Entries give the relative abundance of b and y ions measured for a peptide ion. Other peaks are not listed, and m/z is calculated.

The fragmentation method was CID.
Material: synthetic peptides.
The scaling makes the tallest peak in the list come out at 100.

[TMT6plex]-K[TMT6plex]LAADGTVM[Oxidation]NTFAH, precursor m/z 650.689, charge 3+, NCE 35
227.114 7 y2+
350.760 3 b2++
374.182 3 y3+
386.278 7 b3++
421.797 3 b4++
479.310 50 b5++
558.345 13 b7++
587.428 3 b1+
607.879 30 b8++
681.397 20 b9++
682.319 3 y13++
736.308 3 y6+
738.418 17 b10++
771.549 3 b3+
788.942 17 b11++
862.476 37 b12++
897.995 100 b13++
957.613 10 b5+
993.446 10 y9+

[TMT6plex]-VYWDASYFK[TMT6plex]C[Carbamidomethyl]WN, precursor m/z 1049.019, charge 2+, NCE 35
329.239 12 b1+
479.171 1 y3+
492.302 18 b2+
573.784 5 y6++
617.300 3 y7++
678.381 11 b3+
710.332 2 y9++
793.408 100 b4+
803.372 7 y10++
809.937 28 b9++
836.429 12 y4+
864.445 18 b5+
884.903 12 y11++
889.952 37 b10++
951.477 20 b6+
983.497 79 y5+
1114.541 7 b7+
1146.560 13 y6+
1233.592 12 y7+
1261.609 15 b8+
1304.630 42 y8+
1419.656 15 y9+
1605.736 6 y10+
1618.867 4 b9+
1768.799 15 y11+

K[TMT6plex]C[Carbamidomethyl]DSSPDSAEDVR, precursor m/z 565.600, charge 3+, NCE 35
175.119 3 y1+
259.632 1 y4++
274.187 12 y2+
317.165 10 b3++
360.681 9 b4++
389.214 3 y3+
396.180 7 y7++
404.197 18 b5++
444.707 73 y8++
452.723 4 b6++
488.223 20 y9++
510.237 5 b7++
518.257 21 y4+
531.739 6 y10++
553.753 100 b8++
589.294 17 y5+
633.323 5 b3+
653.793 5 b10++
676.326 5 y6+
711.306 14 b11++
720.355 9 b4+
760.840 11 b12++
791.353 5 y7+
807.387 45 b5+
888.406 49 y8+
975.438 5 y9+
1062.470 1 y10+

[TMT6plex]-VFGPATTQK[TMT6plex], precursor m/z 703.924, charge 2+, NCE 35
329.239 53 b1+
376.276 27 y1+
437.763 2 y6++
476.307 40 b2+
504.334 16 y2+
533.328 36 b3+
539.808 5 y8++
605.382 26 y3+
630.381 6 b4+
706.430 5 y4+
777.467 6 y5+
802.466 12 b6+
874.520 54 y6+
903.514 8 b7+
931.541 73 y7+
1031.572 10 b8+
1078.609 100 y8+

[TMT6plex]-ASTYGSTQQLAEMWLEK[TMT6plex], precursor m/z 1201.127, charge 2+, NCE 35
376.276 54 y1+
388.239 14 b2+
489.287 23 b3+
505.318 19 y2+
618.402 30 y3+
624.847 12 y8++
652.350 17 b4+
709.372 19 b5+
796.404 5 b6+
803.429 16 y11++
804.482 46 y4+
846.945 16 y12++
875.456 47 y13++
897.452 19 b7+
935.522 37 y5+
956.987 17 y14++
1007.511 25 y15++
1025.510 17 b8+
1064.565 36 y6+
1135.602 63 y7+
1153.569 100 b9+
1248.686 24 y8+
1266.653 32 b10+
1337.690 15 b11+
1376.745 17 y9+
1466.732 16 b12+
1504.803 13 y10+
1597.773 21 b13+
1605.851 7 y11+
1692.883 8 y12+
1749.904 19 y13+
1783.852 13 b14+
1896.936 10 b15+
1912.968 4 y14+

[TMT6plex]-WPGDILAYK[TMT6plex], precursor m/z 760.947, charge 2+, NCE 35
376.276 13 y1+
416.250 45 b1+
539.339 15 y2+
553.326 3 y8++
570.324 2 b3+
610.376 14 y3+
685.351 41 b4+
723.460 11 y4+
798.435 5 b5+
836.544 43 y5+
911.519 7 b6+
951.571 3 y6+
982.556 6 b7+
1008.593 3 y7+
1105.646 100 y8+
1145.619 5 b8+